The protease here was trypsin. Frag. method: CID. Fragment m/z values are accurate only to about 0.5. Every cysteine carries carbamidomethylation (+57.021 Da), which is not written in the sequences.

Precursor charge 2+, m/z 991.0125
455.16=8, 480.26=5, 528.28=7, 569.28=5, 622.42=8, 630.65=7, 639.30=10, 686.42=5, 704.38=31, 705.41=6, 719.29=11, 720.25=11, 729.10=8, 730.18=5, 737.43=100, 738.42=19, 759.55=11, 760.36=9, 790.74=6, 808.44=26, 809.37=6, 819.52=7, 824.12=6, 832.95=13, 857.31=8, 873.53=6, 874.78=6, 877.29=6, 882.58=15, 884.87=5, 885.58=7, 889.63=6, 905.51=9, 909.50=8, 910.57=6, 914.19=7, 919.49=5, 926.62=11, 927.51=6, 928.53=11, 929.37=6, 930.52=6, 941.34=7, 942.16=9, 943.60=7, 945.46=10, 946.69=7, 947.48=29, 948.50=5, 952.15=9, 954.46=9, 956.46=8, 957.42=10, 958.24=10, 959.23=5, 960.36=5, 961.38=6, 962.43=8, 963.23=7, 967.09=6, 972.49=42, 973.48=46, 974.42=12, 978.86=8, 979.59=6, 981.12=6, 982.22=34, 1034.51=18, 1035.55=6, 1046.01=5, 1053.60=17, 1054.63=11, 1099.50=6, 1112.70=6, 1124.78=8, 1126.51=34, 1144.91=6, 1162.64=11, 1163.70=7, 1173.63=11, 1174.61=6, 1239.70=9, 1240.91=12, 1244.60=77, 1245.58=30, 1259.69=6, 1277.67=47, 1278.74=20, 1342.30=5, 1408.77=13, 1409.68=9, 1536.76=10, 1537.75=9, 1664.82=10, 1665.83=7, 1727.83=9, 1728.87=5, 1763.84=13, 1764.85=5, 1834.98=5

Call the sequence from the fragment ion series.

Precursor at m/z 991.0125 and 2+, hence neutral mass 1980.010 Da.

y ions in order from the C-terminus, measured from water plus a proton (19.018):
y? 704.38: +685.36 = a gap of unknown composition
y? 819.52: +115.14 = D
y? 947.48: +127.96 = a gap that fits K/Q, or A + G (order open)
y? 1173.63: +226.15 = a gap that fits E + P, or L/I + L/I (order open)
y? 1244.60: +70.97 = A
y? 1727.83: +483.23 = a gap of unknown composition
What is left from the last y ion to MH+: 253.19 = a gap that fits P + R (order open)

Start at 1.007 (a proton) and follow the b series from the N-terminus:
b? 480.26: +479.25 = a gap of unknown composition
b? 622.42: +142.16 = a mass that would fit A + A
b? 737.43: +115.01 = D
b? 808.44: +71.01 = A
b? 905.51: +97.07 = P
b? 1034.51: +129.00 = E
b? 1162.64: +128.13 = a gap that fits K/Q, or A + G (order open)
b? 1277.67: +115.03 = D
b? 1408.77: +131.10 = M
b? 1536.76: +127.99 = K/Q
b? 1664.82: +128.06 = K/Q
b? 1763.84: +99.02 = V
b? 1834.98: +71.14 = A
MH+ less water exceeds the last b ion by 128.03, corresponding to K/Q

The complement of y 1727.83 lies 226.06 from b 480.26: a gap that fits E + P, or L/I + L/I (order open)

Putting the steps together: (253.19 Da)(226.06 Da)(142.16 Da)DAPE(128.13 Da)DM(K/Q)(K/Q)VA(K/Q). This is not a full sequence.

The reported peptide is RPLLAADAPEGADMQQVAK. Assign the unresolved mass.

RP weighs 253.154, for the gap of 253.19.
LL weighs 226.168, for the gap of 226.06.
AA weighs 142.074, for the gap of 142.16.
GA weighs 128.059, for the gap of 128.13.
Peptide mass: 1980.010 Da (calculated).

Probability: 99%
Peak labels:
b(4) 480.26
b(6) 622.42
b(13)++ 639.30
y(6)-H2O 686.42
y(6) 704.38
y(6) 13C 705.41
b(7)-H2O 719.29
b(7) 737.43
b(7) 13C 738.42
b(8) 808.44
b(8) 13C 809.37
y(7) 819.52
b(16)++ 832.95
b(17)++ 882.58
b(9) 905.51
y(9) 947.48
y(9) 13C 948.50
precursor-H2O++ 982.22
b(10) 1034.51
b(10) 13C 1035.55
b(12) 1162.64
b(12) 13C 1163.70
y(11) 1173.63
y(11) 13C 1174.61
y(12) 1244.60
y(12) 13C 1245.58
b(13)-H2O 1259.69
b(13) 1277.67
b(13) 13C 1278.74
b(14) 1408.77
b(14) 13C 1409.68
b(15) 1536.76
b(15) 13C 1537.75
b(16) 1664.82
b(16) 13C 1665.83
y(17) 1727.83
y(17) 13C 1728.87
b(17) 1763.84
b(17) 13C 1764.85
b(18) 1834.98